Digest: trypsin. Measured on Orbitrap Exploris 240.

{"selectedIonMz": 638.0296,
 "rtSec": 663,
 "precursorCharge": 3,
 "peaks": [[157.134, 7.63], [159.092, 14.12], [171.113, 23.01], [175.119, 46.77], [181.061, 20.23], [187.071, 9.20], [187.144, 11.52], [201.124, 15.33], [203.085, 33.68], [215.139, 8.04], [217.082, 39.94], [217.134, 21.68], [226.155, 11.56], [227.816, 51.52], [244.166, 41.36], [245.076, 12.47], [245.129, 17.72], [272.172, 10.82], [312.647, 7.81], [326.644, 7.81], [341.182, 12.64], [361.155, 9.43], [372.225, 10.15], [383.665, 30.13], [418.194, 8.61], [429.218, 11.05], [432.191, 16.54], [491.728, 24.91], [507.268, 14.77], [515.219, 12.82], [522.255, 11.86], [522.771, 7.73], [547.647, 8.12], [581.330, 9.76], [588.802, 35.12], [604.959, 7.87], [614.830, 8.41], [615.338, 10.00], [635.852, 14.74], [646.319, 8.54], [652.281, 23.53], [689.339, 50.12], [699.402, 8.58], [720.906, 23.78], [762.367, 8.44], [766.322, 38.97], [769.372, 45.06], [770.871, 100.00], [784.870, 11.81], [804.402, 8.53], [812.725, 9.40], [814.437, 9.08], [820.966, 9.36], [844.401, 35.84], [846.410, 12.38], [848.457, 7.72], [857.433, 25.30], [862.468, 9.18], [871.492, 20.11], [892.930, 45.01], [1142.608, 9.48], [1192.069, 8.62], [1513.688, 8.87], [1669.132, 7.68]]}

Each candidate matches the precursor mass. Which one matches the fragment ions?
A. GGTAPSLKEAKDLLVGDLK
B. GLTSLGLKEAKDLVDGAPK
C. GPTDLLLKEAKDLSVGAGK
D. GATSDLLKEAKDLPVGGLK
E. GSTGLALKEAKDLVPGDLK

Answer: B
b and y ions that find a matching peak: 0 for A, 10 for B, 0 for C, 0 for D and 0 for E.

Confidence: almost certain, 99%
Ion assignments: [(244.17, "y2"), (720.91, "y14^2"), (171.11, "b2"), (871.49, "y17^2"), (635.85, "y12^2"), (341.18, "b4-18"), (226.16, "y2-18"), (372.23, "y4"), (581.33, "y17^3"), (1142.61, "y11"), (820.97, "y16^2"), (814.44, "y8"), (699.40, "y7"), (547.65, "y16^3")]
Likely co-fragmented peptide: DEGGRHNPFYSNYRPQFYFR, 4+, precursor 638.30. Ions: y1 175.12, b2 245.08, b5 515.22, b6 652.28, b7 766.32, y6 857.43